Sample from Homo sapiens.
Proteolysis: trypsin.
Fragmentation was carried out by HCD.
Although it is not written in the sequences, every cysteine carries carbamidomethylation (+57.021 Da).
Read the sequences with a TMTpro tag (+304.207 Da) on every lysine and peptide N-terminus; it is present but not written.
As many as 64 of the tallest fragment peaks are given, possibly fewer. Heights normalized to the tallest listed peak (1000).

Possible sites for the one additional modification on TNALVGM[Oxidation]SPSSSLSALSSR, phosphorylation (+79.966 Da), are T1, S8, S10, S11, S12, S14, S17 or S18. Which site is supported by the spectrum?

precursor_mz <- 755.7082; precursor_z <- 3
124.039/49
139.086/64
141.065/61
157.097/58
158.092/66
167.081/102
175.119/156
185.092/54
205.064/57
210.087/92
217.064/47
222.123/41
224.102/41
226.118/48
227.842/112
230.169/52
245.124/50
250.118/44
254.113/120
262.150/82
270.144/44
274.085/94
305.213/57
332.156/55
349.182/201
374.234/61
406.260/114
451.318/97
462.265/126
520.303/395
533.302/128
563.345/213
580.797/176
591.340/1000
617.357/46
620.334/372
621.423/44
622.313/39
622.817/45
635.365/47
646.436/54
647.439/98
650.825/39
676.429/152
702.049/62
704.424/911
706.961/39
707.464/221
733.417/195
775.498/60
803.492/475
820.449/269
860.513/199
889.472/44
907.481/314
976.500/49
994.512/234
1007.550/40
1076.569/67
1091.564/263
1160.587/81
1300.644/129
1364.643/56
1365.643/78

There is a fit between y10 at 994.512 and y11 at 1091.564 and S8, and none between y10 at 994.512 and y11 at 1091.564 and S10. Looking at y9 at 907.481, y10 at 994.512 and y11 at 1091.564, the match is with S8, not with S11. A modification at S8 accounts for y8 at 820.449, y9 at 907.481 and y11 at 1091.564, whereas one at S12 does not. The modified residue is S8: TNALVGM[Oxidation]S[Phospho]PSSSLSALSSR.

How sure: confident
Peaks accounted for: 591.340 = b3 | 704.424 = b4 | 803.492 = b5 | 520.303 = b2 | 620.334 = y6 | 907.481 = y9 | 820.449 = y8 | 1091.564 = y11 | 994.512 = y10 | 563.345 = a3 | 349.182 = y3 | 860.513 = b6 | 733.417 = y7 | 580.797 = y12-H3PO4²⁺ | 175.119 = y1 | 676.429 = a4 | 533.302 = y5 | 462.265 = y4 | 406.260 = b1 | 167.081 = int(PS-H2O) | 262.150 = y2 | 1160.587 = y12-H3PO4 | 1365.643 = y14-H3PO4 iso1 | 1076.569 = b8-H3PO4 | 158.092 = y1-NH3 | 775.498 = a5 | 157.097 = int(VG) | 205.064 = int(GM[Oxidation]) | 305.213 = cleaved tag | 1364.643 = y14-H3PO4 | 332.156 = y3-NH3 | 185.092 = int(PS) | 245.124 = y2-NH3 | 976.500 = y10-H2O | 889.472 = y9-H2O | 1007.550 = b7